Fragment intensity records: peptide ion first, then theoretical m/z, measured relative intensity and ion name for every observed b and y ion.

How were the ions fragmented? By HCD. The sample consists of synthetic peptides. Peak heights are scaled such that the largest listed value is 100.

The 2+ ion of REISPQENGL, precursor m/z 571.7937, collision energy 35
(132.102,11%) y1+
(189.123,16%) y2+
(286.151,12%) b2+
(292.164,1%) b5++
(303.166,4%) y3+
(356.193,2%) b6++
(399.235,22%) b3+
(420.714,3%) b7++
(432.209,1%) y4+
(477.736,1%) b8++
(486.267,100%) b4+
(506.246,12%) b9++
(560.267,1%) y5+
(583.320,4%) b5+
(657.320,5%) y6+
(711.378,61%) b6+
(744.352,1%) y7+
(840.421,39%) b7+
(857.436,13%) y8+
(954.464,11%) b8+
(1011.485,9%) b9+

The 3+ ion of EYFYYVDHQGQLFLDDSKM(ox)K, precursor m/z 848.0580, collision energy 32
(147.113,21%) y1+
(293.113,100%) b2+
(294.148,31%) y2+
(422.243,8%) y3+
(440.182,26%) b3+
(500.244,19%) y8++
(509.275,30%) y4+
(624.302,24%) y5+
(739.329,43%) y6+
(781.885,29%) y13++
(839.399,37%) y14++
(852.413,38%) y7+
(888.933,21%) y15++
(970.465,39%) y16++
(999.482,31%) y8+
(1051.996,31%) y17++
(1112.566,11%) y9+
(1125.530,32%) y18++
(1297.646,23%) y11+

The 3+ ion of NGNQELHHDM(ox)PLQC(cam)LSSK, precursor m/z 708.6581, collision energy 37
(147.113,55%) y1+
(172.072,57%) b2+
(234.145,64%) y2+
(286.115,30%) b3+
(321.177,70%) y3+
(434.261,19%) y4+
(466.747,9%) y8++
(523.226,9%) b9++
(543.216,7%) b5+
(594.292,65%) y5+
(596.744,19%) b10++
(666.308,35%) y11++
(701.812,9%) b12++
(722.350,58%) y6+
(734.837,26%) y12++
(791.379,9%) y13++
(835.434,27%) y7+
(855.901,8%) y14++
(902.399,8%) b15++
(932.487,100%) y8+
(1194.549,7%) y10+
(1331.608,8%) y11+

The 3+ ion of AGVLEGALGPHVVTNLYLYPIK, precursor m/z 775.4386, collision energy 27
(129.066,2%) b2+
(147.113,5%) y1+
(228.134,59%) b3+
(341.218,13%) b4+
(357.250,26%) y3+
(470.261,8%) b5+
(520.313,10%) y4+
(598.320,5%) b7+
(633.397,4%) y5+
(651.364,3%) b14++
(711.404,4%) b8+
(730.419,3%) y12++
(778.945,8%) y13++
(796.460,7%) y6+
(807.456,27%) y14++
(863.998,18%) y15++
(899.517,6%) y16++
(928.027,94%) y17++
(984.533,9%) b19++
(992.549,100%) y18++
(1049.091,71%) y19++
(1098.625,2%) y20++
(1124.635,7%) y9+
(1127.136,2%) y21++
(1223.703,9%) y10+
(1322.772,4%) y11+

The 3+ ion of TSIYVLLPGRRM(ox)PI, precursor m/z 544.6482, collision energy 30
(132.102,1%) y1+
(189.087,16%) b2+
(229.155,1%) y2+
(302.171,4%) b3+
(421.737,3%) y7++
(465.234,2%) b4+
(478.279,6%) y8++
(532.291,1%) y4+
(534.821,22%) y9++
(564.303,1%) b5+
(584.355,45%) y10++
(665.887,100%) y11++
(722.429,37%) y12++
(765.945,12%) y13++
(842.466,1%) y7+

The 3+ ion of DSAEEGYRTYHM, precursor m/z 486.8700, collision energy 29
(150.058,13%) y1+
(203.066,21%) b2+
(274.103,1%) b3+
(287.117,11%) y2+
(354.168,2%) y5++
(435.700,2%) y6++
(464.211,19%) y7++
(528.732,38%) y8++
(593.253,68%) y9++
(628.772,100%) y10++
(672.288,11%) y11++
(707.329,2%) y5+
(927.414,4%) y7+
(1056.457,3%) y8+

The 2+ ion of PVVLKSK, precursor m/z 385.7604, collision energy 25
(147.113,9%) y1+
(197.128,46%) b2+
(234.145,8%) y2+
(287.700,1%) y5++
(296.197,12%) b3+
(337.234,3%) y6++
(362.240,11%) y3+
(409.281,3%) b4+
(475.324,19%) y4+
(537.376,2%) b5+
(574.392,100%) y5+
(624.408,2%) b6+
(673.461,38%) y6+

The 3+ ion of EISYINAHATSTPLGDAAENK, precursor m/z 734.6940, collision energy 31
(147.113,16%) y1+
(243.134,37%) b2+
(261.156,32%) y2+
(330.166,7%) b3+
(390.198,14%) y3+
(457.733,97%) y9++
(461.235,15%) y4+
(508.256,16%) y10++
(532.273,34%) y5+
(647.299,19%) y6+
(704.321,87%) y7+
(778.391,10%) b15++
(791.393,5%) b7+
(798.884,25%) y16++
(817.405,31%) y8+
(855.426,32%) y17++
(914.458,100%) y9+
(928.452,6%) b8+
(936.958,17%) y18++
(971.463,14%) b19++
(980.474,83%) y19++
(1015.505,10%) y10+
(1028.484,12%) b20++
(1102.537,11%) y11+
(1203.585,18%) y12+
(1274.622,17%) y13+
(1411.681,8%) y14+

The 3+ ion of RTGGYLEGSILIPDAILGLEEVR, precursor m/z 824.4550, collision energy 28
(175.119,5%) y1+
(274.187,3%) y2+
(403.230,3%) y3+
(461.225,7%) b9++
(517.767,16%) b10++
(532.273,6%) y4+
(574.309,28%) b11++
(606.335,46%) y11++
(630.851,8%) b12++
(645.357,7%) y5+
(662.877,8%) y12++
(702.378,37%) y6+
(772.409,9%) b15++
(777.389,5%) b7+
(815.462,28%) y7+
(828.951,3%) b16++
(834.410,2%) b8+
(921.442,14%) b9+
(928.546,6%) y8+
(999.583,6%) y9+
(1034.526,34%) b10+
(1114.610,6%) y10+
(1147.611,37%) b11+
(1211.663,100%) y11+
(1260.695,43%) b12+
(1324.747,8%) y12+
(1437.831,3%) y13+

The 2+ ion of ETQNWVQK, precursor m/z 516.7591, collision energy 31
(147.113,87%) y1+
(231.098,16%) b2+
(275.171,74%) y2+
(359.156,3%) b3+
(374.240,72%) y3+
(401.714,9%) y6++
(452.238,9%) y7++
(473.199,6%) b4+
(560.319,66%) y4+
(659.278,6%) b5+
(674.362,100%) y5+
(758.347,2%) b6+
(802.421,46%) y6+
(903.468,10%) y7+

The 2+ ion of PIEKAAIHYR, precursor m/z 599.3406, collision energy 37
(175.119,66%) y1+
(211.144,37%) b2+
(338.182,13%) y2+
(340.187,20%) b3+
(429.751,16%) y7++
(475.241,17%) y3+
(494.272,10%) y8++
(588.325,19%) y4+
(659.362,50%) y5+
(730.399,75%) y6+
(858.494,42%) y7+
(987.537,100%) y8+
(1100.621,12%) y9+